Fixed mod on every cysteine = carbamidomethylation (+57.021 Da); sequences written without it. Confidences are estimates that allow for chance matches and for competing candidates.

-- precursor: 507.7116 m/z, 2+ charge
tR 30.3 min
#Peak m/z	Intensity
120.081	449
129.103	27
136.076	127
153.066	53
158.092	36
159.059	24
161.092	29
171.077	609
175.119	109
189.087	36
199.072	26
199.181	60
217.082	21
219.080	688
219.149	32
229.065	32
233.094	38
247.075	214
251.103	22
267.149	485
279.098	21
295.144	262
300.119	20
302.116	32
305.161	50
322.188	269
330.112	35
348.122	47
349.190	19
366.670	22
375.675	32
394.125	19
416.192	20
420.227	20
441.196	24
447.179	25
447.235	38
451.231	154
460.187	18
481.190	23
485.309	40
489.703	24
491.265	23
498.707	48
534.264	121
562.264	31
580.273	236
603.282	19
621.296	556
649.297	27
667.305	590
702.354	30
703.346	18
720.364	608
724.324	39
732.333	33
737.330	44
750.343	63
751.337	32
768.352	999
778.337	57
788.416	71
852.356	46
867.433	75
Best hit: DMTSEEFR [very high, 99%]
Calculated monoisotopic mass: 1013.4124 Da; Precursor mass error: -3.7 ppm; Intensity explained: 60%; Protein match: Procathepsin L (CTSL, P07711); Residues: 82-89; Organism: Homo sapiens; Order not fixed by the main ion series: D1-M2
Assigned peaks:
175.12 y1
322.19 y2
451.23 y3
580.27 y4
667.31 y5
768.35 y6
247.08 b2
348.12 b3
158.09 y1-NH3
305.16 y2-NH3
562.26 y4-H2O
649.30 y5-H2O
750.34 y6-H2O
375.68 y6-H2O^2
441.20 y7-H2O^2
229.07 b2-H2O
330.11 b3-H2O
219.08 a2
498.71 prec-H2O^2
161.09 int TS-CO
171.08 int TS-H2O
189.09 int TS
199.07 int SE-H2O
217.08 int SE
233.09 int MT
120.08 immonium F

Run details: The sample analysed here came from Homo sapiens. Spectra were acquired by HCD fragmentation.